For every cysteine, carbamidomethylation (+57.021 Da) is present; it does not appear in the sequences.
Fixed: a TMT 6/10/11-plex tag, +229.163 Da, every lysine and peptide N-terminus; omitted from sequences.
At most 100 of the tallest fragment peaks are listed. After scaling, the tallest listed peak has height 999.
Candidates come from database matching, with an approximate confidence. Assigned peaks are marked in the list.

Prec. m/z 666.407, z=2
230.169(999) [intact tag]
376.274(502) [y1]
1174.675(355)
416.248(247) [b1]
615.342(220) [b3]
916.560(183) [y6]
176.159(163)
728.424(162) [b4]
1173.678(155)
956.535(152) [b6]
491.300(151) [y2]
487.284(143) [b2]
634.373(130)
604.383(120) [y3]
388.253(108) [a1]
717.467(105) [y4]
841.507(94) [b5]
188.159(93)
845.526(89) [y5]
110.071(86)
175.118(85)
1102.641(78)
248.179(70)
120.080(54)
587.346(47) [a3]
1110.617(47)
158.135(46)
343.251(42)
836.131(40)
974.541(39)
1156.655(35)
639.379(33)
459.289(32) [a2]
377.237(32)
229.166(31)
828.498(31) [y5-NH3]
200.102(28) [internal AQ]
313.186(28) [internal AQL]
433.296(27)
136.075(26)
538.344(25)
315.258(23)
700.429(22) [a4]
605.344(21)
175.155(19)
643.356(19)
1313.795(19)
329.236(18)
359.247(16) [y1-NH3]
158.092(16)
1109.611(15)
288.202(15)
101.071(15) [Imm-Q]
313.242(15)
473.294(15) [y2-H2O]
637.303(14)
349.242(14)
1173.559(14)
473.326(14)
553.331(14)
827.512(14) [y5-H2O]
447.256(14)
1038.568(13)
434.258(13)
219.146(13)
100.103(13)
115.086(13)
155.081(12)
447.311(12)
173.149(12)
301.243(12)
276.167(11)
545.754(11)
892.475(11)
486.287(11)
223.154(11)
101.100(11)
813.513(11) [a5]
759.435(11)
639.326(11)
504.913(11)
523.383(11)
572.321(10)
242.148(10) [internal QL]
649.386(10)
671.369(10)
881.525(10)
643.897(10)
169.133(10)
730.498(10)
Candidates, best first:
1. WAQLIDK: 0.99
Elemental formula: C57[13C]8H104N12[15N]2O15
Calculated mass: 1330.8015 Da
Intensity explained: 61%
Cleavages seen: 6 of 6
Observed mass: 1330.799 Da
Order taken from the database: none

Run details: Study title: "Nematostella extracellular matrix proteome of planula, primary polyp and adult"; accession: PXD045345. This sample is of Nematostella vectensis origin. Sample conditions: material: decellularized mesoglea (extracellular matrix). Cleaved with trypsin. Instrument of acquisition: Q Exactive.